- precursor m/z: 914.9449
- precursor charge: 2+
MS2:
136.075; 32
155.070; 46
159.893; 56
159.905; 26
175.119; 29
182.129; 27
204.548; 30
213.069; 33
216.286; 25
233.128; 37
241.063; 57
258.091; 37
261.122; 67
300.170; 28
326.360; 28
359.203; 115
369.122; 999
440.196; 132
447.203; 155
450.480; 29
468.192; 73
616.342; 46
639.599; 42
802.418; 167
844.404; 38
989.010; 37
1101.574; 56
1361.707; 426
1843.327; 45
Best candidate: C[Pyro-carbamidomethyl]PQVPYWLWASVSPR - 75%; or none of these - 25%
Fragment annotation:
  136.075 imm Y
  175.119 y1
  213.069 a2
  233.128 PY-28 internal
  241.063 b2
  261.122 PY internal
  300.170 WL internal
  359.203 y3
  369.122 b3
  440.196 a4
  447.203 PYW internal
  468.192 b4
  616.342 y6
  802.418 y7
  1101.574 y9
  1361.707 y11

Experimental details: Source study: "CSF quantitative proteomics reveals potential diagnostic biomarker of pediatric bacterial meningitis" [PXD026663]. The sample is from Homo sapiens. Recorded for this sample: material: cerebrospinal fluid. Proteolysis was carried out with trypsin. The mass spectrometer was Q Exactive. Fragment peaks have been charge-reduced to 1+ wherever their charge could be determined.